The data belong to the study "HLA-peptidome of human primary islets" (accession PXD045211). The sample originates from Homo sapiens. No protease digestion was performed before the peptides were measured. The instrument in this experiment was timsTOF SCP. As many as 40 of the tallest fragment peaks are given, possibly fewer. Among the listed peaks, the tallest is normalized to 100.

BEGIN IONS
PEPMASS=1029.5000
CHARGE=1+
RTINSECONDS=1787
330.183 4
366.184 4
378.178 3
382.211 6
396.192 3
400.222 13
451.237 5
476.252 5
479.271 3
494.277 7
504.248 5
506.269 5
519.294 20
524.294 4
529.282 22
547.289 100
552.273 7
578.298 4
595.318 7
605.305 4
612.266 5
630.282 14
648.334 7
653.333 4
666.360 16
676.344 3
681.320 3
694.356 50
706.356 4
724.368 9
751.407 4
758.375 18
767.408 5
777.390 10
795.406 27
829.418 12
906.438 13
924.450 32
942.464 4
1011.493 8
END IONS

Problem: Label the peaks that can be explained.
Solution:
| m/z | ion |
|---|---|
| 378.178 | int. FFT-H2O |
| 382.211 | b4-H2O+ |
| 396.192 | int. FFT |
| 400.222 | b4+ |
| 476.252 | int. EAKF |
| 494.277 | int. AKFF |
| 519.294 | a5+ |
| 524.294 | int. KFFT |
| 529.282 | b5-H2O+ |
| 547.289 | b5+ |
| 612.266 | y5-H2O+ |
| 630.282 | y5+ |
| 666.360 | a6+ |
| 676.344 | b6-H2O+ |
| 694.356 | b6+ |
| 758.375 | y6+ |
| 767.408 | a7+ |
| 777.390 | b7-H2O+ |
| 795.406 | b7+ |
| 829.418 | y7+ |
| 906.438 | b8-H2O+ |
| 924.450 | b8+ |
| 1011.493 | prec-H2O+ |

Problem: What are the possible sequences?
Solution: AEAKFFTES
Est. probability: 0.99
Also possible: n/a

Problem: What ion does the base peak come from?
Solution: m/z: 547.289 | Ion: b5+ | Description: the first 5 residues (AEAKF), charge 1+

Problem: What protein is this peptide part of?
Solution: Staphylococcal nuclease domain-containing protein 1 (SND1, Q7KZF4), residues 246 to 254.

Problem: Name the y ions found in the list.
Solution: y5, y6 and y7.

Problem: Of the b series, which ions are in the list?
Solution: b4, b5, b6, b7 and b8.